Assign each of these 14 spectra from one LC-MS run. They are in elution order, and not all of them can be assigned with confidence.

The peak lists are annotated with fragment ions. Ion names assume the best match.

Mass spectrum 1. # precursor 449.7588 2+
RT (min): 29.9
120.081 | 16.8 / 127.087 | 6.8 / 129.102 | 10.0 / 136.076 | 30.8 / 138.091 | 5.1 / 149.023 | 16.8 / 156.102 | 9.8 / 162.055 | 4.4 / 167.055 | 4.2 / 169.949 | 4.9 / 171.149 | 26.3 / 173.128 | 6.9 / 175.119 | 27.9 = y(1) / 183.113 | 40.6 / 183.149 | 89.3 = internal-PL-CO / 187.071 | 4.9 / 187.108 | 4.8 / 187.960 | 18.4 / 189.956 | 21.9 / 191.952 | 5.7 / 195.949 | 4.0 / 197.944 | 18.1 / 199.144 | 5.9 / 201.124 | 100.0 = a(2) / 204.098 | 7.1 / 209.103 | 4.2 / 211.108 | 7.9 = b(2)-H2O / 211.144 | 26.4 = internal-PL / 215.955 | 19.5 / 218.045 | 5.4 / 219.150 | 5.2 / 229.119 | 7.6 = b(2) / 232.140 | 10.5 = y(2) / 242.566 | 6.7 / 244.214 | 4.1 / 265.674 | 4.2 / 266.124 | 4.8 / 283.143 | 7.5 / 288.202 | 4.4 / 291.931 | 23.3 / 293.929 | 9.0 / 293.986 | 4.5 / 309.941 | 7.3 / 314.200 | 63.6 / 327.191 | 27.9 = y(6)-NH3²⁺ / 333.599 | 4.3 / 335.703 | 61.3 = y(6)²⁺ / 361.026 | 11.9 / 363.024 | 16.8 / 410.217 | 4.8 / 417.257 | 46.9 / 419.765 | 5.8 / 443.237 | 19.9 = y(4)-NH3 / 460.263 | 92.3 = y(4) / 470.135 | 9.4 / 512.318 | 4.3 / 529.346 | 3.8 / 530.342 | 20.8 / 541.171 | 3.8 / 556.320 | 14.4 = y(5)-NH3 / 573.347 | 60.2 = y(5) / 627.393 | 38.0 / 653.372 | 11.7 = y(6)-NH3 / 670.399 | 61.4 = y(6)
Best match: EVPLGK[+43.0058]GR (prob. 90%)
Modifications: carbamylation on K6 | From protein: Aminopeptidase (PTSG_02947, F2U3T3) | Species: Salpingoeca rosetta | Neutral mass: 897.503 Da

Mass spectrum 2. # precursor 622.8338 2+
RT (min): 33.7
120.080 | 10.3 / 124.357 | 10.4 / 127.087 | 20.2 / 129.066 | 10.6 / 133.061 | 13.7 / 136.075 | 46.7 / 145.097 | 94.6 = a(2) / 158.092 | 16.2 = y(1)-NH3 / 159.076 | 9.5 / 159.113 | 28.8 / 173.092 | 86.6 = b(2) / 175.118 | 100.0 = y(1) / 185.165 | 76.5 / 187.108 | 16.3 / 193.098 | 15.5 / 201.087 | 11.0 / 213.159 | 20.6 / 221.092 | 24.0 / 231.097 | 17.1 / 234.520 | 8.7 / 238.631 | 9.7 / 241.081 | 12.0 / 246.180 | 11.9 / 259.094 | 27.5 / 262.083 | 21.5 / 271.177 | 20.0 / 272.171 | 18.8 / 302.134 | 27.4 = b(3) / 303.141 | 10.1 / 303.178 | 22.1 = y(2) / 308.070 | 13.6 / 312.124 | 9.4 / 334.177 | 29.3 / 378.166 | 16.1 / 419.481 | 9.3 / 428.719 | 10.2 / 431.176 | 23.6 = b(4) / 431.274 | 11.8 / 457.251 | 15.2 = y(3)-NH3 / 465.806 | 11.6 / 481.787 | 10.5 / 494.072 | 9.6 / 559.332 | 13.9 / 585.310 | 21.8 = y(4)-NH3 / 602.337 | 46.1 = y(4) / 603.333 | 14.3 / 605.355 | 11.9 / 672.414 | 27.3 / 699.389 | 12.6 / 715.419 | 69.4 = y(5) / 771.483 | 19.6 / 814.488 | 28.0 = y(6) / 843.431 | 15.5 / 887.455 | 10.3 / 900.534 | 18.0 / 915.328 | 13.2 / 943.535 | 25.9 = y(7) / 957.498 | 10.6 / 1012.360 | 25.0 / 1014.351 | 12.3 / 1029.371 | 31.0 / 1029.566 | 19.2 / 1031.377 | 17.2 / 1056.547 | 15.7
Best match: TAEEVLQK[+43.0058]QR (prob. 85%)
Modifications: carbamylation on K8 | From protein: PTPRS protein (PTSG_06904, F2UF50) | Species: Salpingoeca rosetta | Neutral mass: 1243.653 Da

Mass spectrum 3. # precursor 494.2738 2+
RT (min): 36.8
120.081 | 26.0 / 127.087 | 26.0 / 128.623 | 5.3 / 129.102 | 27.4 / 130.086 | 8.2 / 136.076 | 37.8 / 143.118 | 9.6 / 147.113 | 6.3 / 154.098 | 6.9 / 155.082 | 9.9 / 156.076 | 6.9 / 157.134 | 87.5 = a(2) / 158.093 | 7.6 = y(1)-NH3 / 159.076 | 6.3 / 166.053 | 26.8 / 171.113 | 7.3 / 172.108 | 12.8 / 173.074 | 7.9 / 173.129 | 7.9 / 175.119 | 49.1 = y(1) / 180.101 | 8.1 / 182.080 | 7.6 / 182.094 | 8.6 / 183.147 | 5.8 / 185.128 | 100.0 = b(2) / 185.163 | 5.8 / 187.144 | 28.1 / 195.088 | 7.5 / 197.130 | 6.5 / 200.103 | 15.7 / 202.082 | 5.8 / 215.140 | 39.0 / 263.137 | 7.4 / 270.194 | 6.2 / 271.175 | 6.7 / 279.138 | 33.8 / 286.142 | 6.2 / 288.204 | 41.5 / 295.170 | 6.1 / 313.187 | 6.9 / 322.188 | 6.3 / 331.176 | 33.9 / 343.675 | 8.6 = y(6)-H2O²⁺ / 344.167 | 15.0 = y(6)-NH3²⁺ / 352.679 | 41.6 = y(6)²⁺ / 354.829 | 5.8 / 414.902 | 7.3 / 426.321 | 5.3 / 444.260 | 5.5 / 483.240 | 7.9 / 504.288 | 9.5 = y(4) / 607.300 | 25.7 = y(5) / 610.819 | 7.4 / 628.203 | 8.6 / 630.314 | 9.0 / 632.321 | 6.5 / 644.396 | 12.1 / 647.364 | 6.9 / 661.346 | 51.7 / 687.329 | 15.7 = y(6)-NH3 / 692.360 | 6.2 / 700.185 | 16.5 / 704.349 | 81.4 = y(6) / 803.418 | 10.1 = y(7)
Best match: AIVPCTK[+43.0058]GR (prob. 40%)
Neutral mass: 986.533 Da

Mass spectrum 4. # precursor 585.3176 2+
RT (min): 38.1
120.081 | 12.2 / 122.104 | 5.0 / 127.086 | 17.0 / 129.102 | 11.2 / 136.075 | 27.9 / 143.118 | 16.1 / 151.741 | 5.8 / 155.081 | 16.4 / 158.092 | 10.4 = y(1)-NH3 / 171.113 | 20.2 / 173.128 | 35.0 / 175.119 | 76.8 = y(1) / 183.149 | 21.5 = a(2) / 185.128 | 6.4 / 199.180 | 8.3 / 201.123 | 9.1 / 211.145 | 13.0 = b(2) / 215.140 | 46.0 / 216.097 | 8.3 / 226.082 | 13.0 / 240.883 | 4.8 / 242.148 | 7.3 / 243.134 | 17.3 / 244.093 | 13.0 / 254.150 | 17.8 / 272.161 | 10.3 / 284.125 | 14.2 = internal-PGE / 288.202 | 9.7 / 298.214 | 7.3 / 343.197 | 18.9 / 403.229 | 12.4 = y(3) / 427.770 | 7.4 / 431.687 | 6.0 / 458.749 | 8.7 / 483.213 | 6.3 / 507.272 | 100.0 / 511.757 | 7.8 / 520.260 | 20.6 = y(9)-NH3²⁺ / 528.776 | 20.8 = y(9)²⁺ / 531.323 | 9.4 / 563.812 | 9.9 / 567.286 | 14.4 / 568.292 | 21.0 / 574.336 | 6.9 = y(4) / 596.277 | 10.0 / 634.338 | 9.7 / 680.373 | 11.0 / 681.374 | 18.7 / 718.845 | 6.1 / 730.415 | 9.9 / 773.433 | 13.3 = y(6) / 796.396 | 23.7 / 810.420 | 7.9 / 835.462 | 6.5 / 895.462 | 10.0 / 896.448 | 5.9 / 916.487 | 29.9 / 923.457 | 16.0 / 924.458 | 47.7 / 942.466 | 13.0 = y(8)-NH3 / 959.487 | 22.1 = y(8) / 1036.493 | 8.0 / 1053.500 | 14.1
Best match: LPGEAQK[+43.0058]IDR (prob. 55%) or [+43.0058]-LPGEAQKIDR (prob. 15%)
Neutral mass: 1168.621 Da

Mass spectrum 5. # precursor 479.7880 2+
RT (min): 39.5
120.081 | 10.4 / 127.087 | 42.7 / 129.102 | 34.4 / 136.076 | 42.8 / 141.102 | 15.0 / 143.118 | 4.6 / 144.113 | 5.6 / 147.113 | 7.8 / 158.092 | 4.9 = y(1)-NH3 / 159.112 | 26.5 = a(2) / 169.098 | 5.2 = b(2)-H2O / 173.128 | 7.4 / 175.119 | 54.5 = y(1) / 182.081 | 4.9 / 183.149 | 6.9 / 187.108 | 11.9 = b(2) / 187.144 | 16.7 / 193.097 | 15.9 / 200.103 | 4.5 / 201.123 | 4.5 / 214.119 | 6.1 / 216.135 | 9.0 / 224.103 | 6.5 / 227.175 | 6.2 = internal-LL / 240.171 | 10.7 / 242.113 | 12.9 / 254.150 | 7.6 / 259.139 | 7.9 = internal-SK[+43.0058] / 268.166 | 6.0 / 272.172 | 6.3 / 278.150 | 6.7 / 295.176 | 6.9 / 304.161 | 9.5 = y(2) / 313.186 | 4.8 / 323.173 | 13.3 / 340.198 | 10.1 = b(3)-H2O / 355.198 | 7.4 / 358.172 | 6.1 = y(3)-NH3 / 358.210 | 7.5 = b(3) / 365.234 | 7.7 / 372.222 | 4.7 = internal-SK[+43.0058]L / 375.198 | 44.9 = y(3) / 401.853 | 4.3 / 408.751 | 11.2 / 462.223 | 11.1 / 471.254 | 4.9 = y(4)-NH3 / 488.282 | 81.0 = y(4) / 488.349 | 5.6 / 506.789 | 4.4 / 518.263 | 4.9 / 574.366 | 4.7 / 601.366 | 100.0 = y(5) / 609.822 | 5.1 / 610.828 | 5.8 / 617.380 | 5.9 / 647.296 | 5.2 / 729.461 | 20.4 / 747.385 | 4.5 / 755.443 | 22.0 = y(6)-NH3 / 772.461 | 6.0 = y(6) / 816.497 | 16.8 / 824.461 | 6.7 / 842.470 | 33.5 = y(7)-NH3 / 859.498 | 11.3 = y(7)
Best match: VSK[+43.0058]LLAER (prob. 50%) or [+43.0058]-VSKLLAER (prob. 40%)
From protein: Cinnamyl-alcohol dehydrogenase family/CAD family (PTSG_01107, F2U0U2) | Species: Salpingoeca rosetta | Neutral mass: 957.561 Da

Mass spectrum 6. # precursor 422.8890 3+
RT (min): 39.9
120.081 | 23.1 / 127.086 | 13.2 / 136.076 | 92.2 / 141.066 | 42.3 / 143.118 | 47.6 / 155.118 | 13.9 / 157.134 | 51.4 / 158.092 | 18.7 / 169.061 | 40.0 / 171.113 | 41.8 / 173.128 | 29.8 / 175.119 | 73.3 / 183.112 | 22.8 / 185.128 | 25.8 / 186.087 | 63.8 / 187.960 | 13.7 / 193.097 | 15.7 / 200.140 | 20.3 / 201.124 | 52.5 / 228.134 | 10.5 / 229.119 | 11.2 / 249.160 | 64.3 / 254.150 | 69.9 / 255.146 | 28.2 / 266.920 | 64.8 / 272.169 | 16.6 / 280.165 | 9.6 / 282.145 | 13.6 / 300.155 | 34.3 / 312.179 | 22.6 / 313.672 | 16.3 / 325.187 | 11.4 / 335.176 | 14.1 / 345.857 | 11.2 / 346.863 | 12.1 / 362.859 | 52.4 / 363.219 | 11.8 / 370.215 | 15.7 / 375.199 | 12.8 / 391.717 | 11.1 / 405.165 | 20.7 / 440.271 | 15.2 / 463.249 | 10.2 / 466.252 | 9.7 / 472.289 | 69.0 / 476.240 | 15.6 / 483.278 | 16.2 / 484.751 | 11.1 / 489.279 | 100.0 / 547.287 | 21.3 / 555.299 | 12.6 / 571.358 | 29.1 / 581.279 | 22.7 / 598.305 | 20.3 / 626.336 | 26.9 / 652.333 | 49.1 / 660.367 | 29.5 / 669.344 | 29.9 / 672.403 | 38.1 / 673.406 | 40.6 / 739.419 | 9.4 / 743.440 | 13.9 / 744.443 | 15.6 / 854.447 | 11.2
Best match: none found
Neutral mass: 1265.645 Da

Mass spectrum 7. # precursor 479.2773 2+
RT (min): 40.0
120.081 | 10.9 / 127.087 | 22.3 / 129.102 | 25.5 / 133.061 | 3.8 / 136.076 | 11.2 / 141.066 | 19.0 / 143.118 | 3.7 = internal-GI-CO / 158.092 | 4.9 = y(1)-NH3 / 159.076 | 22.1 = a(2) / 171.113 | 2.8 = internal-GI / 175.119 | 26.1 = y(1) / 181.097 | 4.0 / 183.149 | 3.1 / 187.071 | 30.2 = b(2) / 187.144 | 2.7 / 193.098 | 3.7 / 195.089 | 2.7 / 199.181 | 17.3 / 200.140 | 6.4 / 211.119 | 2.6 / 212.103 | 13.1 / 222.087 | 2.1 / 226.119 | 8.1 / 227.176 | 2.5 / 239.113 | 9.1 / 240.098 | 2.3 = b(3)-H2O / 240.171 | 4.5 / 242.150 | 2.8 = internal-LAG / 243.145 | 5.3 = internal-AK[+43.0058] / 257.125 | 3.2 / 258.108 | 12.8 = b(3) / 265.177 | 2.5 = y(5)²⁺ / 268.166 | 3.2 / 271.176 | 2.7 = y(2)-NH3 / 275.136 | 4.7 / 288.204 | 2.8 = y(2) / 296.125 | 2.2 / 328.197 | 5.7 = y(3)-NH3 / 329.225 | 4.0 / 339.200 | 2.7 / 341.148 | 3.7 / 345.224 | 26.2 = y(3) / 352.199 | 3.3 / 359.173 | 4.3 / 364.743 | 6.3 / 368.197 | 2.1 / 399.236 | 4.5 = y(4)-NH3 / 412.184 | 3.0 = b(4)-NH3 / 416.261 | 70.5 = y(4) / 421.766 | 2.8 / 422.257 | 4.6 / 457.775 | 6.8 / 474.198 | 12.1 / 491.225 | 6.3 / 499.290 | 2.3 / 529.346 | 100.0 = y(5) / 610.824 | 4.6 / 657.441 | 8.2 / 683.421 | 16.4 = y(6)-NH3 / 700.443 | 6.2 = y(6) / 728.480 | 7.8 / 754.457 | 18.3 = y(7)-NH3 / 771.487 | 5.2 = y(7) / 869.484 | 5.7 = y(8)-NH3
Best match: ADAK[+43.0058]LAGIR (prob. 90%)
Modifications: carbamylation on K4 | From protein: Ribosomal protein rpl13 (PTSG_04459, F2U8M2) | Species: Salpingoeca rosetta | Neutral mass: 956.540 Da

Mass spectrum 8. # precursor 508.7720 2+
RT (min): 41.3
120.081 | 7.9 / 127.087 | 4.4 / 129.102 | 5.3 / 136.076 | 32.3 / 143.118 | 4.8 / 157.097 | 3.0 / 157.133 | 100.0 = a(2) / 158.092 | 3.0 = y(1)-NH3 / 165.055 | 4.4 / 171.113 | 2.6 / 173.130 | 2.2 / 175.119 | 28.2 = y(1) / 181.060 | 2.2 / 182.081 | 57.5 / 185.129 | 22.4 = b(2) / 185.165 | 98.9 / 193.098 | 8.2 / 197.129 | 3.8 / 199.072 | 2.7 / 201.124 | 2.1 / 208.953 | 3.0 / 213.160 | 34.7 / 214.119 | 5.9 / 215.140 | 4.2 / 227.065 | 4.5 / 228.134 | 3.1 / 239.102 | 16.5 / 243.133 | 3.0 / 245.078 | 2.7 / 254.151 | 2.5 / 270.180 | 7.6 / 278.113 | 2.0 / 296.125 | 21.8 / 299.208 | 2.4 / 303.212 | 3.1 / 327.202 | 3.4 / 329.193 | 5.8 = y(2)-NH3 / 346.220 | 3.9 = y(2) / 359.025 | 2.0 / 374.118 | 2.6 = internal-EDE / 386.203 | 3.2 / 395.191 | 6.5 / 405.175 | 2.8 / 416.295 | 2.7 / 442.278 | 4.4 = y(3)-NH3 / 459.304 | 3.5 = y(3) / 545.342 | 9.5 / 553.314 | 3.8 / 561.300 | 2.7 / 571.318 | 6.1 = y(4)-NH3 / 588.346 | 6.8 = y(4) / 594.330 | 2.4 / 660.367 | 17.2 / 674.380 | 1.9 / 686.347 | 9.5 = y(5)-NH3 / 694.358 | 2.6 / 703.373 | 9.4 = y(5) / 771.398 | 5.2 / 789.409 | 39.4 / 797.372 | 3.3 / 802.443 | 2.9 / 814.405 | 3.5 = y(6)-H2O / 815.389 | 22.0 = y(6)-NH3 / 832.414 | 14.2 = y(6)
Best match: AIEDELK[+43.0058]R (prob. 90%)
Modifications: carbamylation on K7 | From protein: Bifunctional aminoacyl-tRNA synthetase (PTSG_05484, F2UBC5) | Species: Salpingoeca rosetta | Neutral mass: 1015.529 Da

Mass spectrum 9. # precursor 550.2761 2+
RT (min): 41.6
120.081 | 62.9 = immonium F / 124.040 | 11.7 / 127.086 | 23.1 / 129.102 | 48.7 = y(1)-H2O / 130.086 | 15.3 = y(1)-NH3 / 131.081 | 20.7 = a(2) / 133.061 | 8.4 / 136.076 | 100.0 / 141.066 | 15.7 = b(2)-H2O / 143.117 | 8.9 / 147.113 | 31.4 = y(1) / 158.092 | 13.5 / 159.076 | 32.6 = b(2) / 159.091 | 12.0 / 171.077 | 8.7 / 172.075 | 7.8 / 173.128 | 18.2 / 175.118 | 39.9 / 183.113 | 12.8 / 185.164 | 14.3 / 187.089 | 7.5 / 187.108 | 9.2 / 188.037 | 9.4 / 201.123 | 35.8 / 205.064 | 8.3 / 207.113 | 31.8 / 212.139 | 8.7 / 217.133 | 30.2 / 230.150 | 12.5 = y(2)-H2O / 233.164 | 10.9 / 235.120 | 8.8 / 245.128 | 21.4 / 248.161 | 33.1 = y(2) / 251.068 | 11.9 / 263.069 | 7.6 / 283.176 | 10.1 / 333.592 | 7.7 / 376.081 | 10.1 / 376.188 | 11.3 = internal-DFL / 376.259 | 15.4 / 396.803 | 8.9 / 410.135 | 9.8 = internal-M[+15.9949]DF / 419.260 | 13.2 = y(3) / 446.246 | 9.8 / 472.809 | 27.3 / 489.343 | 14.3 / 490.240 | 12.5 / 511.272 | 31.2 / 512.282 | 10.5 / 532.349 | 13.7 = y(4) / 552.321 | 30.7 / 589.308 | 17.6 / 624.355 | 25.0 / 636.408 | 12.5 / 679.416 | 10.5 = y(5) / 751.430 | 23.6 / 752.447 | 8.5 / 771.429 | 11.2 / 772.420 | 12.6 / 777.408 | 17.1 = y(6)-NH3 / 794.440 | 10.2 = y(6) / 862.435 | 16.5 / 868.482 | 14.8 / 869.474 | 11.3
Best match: TGM[+15.9949]DFLK[+43.0058]TK (prob. 85%)
Modifications: oxidation on M3 and carbamylation on K7 | From protein: Scinderin isoform 2 (PTSG_03254, F2U4N4) | Species: Salpingoeca rosetta | Neutral mass: 1098.538 Da

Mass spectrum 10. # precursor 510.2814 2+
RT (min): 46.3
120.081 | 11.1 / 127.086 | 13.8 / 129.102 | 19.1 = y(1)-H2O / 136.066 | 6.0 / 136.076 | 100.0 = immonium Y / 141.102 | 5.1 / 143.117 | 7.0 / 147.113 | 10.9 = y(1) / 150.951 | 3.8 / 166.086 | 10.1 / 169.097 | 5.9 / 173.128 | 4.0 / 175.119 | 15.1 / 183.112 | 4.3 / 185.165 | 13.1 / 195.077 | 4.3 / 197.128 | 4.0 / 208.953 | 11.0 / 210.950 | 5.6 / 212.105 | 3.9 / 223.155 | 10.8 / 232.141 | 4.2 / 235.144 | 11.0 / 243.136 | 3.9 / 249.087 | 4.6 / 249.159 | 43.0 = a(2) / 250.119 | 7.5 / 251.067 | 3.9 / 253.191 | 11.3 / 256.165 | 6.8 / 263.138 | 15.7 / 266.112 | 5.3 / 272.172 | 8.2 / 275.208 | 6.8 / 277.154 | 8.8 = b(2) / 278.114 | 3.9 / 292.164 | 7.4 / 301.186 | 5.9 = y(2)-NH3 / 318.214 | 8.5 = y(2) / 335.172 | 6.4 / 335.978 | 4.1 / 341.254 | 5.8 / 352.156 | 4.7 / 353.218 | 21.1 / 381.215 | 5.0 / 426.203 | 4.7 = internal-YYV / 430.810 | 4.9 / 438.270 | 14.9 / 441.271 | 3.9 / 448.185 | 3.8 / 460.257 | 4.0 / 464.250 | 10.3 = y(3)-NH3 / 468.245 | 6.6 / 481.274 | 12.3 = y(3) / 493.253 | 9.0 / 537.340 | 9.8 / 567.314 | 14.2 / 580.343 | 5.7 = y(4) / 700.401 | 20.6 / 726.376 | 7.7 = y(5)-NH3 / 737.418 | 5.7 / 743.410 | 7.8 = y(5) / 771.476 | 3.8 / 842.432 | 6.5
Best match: LYYVYK[+43.0058]K (prob. 90%)
Modifications: carbamylation on K6 | From protein: AMP deaminase (PTSG_05863, F2UD04) | Species: Salpingoeca rosetta | Neutral mass: 1018.548 Da

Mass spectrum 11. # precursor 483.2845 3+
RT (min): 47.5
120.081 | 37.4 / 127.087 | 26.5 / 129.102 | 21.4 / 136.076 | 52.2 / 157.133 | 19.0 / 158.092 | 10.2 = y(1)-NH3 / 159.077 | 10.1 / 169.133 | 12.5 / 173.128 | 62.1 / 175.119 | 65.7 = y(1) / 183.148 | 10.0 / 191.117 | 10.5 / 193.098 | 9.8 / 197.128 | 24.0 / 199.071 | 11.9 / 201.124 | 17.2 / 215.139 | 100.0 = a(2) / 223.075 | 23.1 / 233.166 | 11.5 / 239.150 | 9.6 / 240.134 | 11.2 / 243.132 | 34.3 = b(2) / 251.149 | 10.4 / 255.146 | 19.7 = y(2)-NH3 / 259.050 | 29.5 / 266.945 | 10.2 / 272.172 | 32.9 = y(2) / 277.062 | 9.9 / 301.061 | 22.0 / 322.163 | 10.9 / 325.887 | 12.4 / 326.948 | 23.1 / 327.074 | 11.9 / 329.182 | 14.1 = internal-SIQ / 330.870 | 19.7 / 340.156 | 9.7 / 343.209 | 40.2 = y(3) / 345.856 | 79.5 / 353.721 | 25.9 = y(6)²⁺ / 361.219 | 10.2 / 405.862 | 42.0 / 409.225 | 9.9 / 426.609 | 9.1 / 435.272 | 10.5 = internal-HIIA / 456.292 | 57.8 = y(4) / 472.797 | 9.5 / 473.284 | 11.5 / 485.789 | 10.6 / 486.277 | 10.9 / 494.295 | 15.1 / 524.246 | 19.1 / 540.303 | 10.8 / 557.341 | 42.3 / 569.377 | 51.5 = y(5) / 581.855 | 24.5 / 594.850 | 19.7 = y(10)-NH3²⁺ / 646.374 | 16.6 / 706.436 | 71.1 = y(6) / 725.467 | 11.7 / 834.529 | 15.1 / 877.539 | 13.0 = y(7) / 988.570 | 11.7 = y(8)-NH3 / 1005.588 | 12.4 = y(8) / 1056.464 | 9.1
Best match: LESIQK[+43.0058]HIIAPR (prob. 85%)
Modifications: carbamylation on K6 | From protein: mRNA guanylyltransferase (PTSG_08790, F2UKP9) | Species: Salpingoeca rosetta | Neutral mass: 1446.832 Da

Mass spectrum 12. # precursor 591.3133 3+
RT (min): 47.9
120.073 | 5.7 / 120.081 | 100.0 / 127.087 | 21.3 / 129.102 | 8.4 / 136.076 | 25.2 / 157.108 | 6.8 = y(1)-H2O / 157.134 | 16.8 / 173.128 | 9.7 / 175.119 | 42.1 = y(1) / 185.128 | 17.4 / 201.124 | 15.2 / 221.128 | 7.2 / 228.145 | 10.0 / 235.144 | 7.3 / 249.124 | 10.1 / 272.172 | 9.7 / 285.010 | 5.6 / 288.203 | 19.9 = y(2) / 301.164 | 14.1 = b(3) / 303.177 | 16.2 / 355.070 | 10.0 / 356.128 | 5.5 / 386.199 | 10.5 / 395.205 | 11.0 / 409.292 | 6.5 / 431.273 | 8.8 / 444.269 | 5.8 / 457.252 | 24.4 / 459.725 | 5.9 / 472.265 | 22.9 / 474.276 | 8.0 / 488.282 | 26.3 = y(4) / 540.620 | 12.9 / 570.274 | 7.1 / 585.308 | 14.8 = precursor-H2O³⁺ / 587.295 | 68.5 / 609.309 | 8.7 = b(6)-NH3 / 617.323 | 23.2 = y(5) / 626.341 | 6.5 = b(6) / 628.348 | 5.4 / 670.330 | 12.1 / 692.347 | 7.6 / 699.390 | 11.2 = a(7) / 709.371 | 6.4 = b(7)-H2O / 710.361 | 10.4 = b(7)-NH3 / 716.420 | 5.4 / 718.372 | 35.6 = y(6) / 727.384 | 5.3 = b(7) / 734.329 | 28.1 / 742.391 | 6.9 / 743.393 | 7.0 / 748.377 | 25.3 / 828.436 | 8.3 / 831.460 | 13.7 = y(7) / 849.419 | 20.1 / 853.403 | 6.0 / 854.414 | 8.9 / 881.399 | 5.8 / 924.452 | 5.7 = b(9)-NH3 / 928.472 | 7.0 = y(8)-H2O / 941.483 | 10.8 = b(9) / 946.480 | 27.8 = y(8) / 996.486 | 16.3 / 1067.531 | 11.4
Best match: GSRPGK[+43.0058]TVDLTEAEIR (prob. 90%)
Modifications: carbamylation on K6 | From protein: Serine/threonine-protein phosphatase (PTSG_06508, F2UG05) | Species: Salpingoeca rosetta | Neutral mass: 1770.918 Da

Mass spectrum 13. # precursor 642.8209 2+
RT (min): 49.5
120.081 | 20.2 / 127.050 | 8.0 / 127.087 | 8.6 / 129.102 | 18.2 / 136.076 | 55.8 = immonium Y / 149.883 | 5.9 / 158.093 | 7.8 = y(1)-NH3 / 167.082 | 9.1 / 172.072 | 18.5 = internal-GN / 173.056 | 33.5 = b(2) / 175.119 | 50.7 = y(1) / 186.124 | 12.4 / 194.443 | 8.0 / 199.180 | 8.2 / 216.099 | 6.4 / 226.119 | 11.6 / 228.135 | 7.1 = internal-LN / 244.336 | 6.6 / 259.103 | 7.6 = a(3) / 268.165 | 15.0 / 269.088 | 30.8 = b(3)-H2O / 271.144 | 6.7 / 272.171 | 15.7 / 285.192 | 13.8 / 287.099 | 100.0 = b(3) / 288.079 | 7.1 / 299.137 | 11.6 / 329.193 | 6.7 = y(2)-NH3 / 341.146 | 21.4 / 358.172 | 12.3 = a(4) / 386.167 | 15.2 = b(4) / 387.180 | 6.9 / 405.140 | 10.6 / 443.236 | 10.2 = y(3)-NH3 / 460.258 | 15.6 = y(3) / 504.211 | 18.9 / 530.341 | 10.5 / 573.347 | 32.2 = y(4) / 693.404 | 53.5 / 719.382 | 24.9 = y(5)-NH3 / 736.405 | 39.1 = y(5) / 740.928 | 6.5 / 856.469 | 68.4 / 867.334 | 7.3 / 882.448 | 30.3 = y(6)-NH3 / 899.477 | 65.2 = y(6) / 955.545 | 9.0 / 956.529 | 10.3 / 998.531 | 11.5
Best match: DGNVYYLNK[+43.0058]R (prob. 90%)
Modifications: carbamylation on K9 | From protein: Kinesin-like protein (PTSG_01551, F2U0P1) | Species: Salpingoeca rosetta | Neutral mass: 1283.627 Da

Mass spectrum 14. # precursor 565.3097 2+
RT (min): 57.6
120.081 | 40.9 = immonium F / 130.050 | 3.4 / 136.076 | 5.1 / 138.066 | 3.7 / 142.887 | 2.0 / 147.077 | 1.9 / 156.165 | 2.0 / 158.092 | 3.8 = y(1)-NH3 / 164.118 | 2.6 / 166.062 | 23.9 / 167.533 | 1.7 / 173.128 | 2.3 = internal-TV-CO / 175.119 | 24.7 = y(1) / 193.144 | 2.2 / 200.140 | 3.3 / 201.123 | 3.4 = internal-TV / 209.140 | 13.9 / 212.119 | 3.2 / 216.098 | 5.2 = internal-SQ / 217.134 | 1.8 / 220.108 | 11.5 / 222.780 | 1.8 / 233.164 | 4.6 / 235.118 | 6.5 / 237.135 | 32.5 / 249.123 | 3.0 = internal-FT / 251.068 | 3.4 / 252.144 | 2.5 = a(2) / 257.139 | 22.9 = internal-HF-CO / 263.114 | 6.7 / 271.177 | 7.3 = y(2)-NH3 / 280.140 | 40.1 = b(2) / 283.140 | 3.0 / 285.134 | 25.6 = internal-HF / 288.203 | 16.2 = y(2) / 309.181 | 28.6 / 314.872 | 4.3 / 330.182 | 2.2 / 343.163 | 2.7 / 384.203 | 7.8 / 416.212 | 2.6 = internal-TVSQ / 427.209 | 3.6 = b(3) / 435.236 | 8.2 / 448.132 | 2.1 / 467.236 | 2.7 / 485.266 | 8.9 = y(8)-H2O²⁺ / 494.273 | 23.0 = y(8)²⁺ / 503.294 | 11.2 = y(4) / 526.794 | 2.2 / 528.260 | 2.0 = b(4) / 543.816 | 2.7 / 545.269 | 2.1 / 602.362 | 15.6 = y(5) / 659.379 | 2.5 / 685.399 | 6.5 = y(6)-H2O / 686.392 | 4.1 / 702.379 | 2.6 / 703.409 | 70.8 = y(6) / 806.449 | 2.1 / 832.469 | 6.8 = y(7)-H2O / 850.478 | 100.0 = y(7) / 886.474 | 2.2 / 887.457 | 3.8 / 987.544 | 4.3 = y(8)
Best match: [+43.0058]-VHFTVSQIR (prob. 85%)
Modifications: carbamylation on the N-terminus | From protein: Elongation factor 2 (PTSG_10759, F2UQA6) | Species: Salpingoeca rosetta | Neutral mass: 1128.605 Da

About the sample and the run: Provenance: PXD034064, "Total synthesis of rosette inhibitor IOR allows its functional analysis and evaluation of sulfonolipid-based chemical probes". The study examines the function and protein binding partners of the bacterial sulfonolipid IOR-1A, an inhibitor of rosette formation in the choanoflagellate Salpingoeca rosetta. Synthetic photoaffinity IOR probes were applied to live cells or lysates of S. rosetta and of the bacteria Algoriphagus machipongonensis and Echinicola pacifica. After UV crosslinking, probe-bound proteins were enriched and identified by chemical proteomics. The proteins underwent trypsin digestion.